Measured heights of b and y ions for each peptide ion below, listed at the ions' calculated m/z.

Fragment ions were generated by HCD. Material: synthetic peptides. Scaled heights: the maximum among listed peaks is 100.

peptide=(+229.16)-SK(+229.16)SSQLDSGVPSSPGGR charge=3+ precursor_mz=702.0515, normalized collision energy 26
(724.411) 100 "b10(2+)"
(657.331) 56 "y7"
(602.851) 55 "b7(2+)"
(674.877) 19 "b9(2+)"
(900.453) 19 "y10"
(329.169) 12 "y7(2+)"
(545.337) 12 "b6(2+)"
(488.795) 10 "b5(2+)"
(646.367) 10 "b8(2+)"
(859.970) 5 "b13(2+)"
(424.766) 4 "b4(2+)"
(813.421) 4 "y9"
(1015.480) 4 "y11"
(175.119) 3 "y1"
(386.215) 3 "y4"
(816.454) 3 "b12(2+)"
(965.518) 3 "b16(2+)"
(560.279) 2 "y6"

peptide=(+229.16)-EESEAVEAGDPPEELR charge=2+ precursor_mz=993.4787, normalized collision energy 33
(740.394) 100 "y6"
(1246.564) 38 "b10"
(775.367) 11 "b5"
(704.330) 9 "b4"
(874.436) 8 "b6"
(1003.478) 8 "b7"
(288.203) 6 "y2"
(488.255) 5 "b2"
(359.213) 4 "b1"
(175.119) 3 "y1"
(417.246) 3 "y3"
(1074.515) 3 "b8"
(575.287) 2 "b3"
(1131.537) 2 "b9"
(643.341) 1 "y5"

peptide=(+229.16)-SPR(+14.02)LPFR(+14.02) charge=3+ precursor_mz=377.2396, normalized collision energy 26
(433.256) 100 "y3"
(189.135) 48 "y1"
(317.202) 31 "b1"
(292.690) 30 "b3(2+)"
(217.132) 26 "y3(2+)"
(546.340) 26 "y4"
(471.292) 25 "b6(2+)"
(349.232) 23 "b4(2+)"
(407.258) 15 "y6(2+)"
(336.203) 7 "y2"
(273.674) 6 "y4(2+)"
(397.758) 5 "b5(2+)"

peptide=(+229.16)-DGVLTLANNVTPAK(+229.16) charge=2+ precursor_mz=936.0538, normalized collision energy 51
(402.219) 100 "b2"
(501.287) 81 "b3"
(345.197) 64 "b1"
(614.371) 36 "b4"
(376.276) 29 "y1"
(715.419) 21 "b5"
(544.366) 16 "y3"
(447.313) 8 "y2"
(828.503) 5 "b6"
(899.540) 3 "b7"
(645.413) 2 "y4"
(1013.583) 1 "b8"